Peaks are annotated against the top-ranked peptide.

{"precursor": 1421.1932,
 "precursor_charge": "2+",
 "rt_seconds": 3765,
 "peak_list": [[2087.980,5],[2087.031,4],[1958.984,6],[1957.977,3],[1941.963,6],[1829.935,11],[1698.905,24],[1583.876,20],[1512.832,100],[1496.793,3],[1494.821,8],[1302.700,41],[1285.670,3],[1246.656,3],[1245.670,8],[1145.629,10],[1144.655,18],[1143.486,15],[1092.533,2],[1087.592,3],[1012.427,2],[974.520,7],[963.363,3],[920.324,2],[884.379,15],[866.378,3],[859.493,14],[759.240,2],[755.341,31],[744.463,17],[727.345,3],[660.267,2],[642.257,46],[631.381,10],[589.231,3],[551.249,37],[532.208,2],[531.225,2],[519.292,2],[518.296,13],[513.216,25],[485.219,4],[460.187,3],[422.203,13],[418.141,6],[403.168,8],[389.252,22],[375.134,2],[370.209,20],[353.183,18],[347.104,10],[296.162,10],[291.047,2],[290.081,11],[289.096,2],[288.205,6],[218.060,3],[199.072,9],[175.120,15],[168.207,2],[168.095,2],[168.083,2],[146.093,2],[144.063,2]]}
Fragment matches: y1 = 175.120 | y2 = 288.205 | y3 = 389.252 | y4 = 518.296 | y5 = 631.381 | y6 = 744.463 | y7 = 859.493 | y8 = 974.520 | y9 = 1087.592 | y11 = 1245.670 | y12 = 1302.700 | y14 = 1512.832 | y15 = 1583.876 | y16 = 1698.905 | y17 = 1829.935 | y18 = 1957.977 | y19 = 2087.031 | b3 = 296.162 | b4 = 353.183 | b5 = 513.216 | b6 = 642.257 | b7 = 755.341 | b8 = 884.379 | b10 = 1143.486 | y12-NH3 = 1285.670 | y14-H2O = 1494.821 | b8-H2O = 866.378 | a5 = 485.219 | a7 = 727.345 | internal GC[+57.0215] = 218.060 | internal AGC[+57.0215] = 289.096 | internal C[+57.0215]E = 290.081 | internal GC[+57.0215]E = 347.104 | internal QMD = 375.134 | internal C[+57.0215]EL = 403.168 | internal AGC[+57.0215]E = 418.141 | internal GC[+57.0215]EL = 460.187 | internal C[+57.0215]ELE = 532.208 | y18 13C = 1958.984
Possible sequences:
1. [-17.0265]-QLAGC[+57.0215]ELEQMDAPIGTGLDDILETIR 99%
Modifications: cyclisation to pyroglutamate on the N-terminus and carbamidomethylation on C5
Elemental formula: C120H197N31O44S2
Theoretical neutral mass: 2840.3572 Da
Intensity explained: 78%
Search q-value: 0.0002
From protein: Phakinin (BFSP2, Q13515)
Position in protein: 251-276
Neutral mass: 2840.372 Da
Order not fixed by the main ion series: Q1-A3, P13-I14, T16-G17

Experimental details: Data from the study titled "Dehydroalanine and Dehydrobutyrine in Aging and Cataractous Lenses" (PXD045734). Species sampled: Homo sapiens. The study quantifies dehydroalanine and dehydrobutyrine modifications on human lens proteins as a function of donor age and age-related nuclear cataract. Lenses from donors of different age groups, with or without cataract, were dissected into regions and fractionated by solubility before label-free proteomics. The sample: material: lens fiber cells; extract: urea-insoluble fraction; lens region: outer nucleus. Cleaved with trypsin. The instrument was Q Exactive, and the fragmentation method was HCD.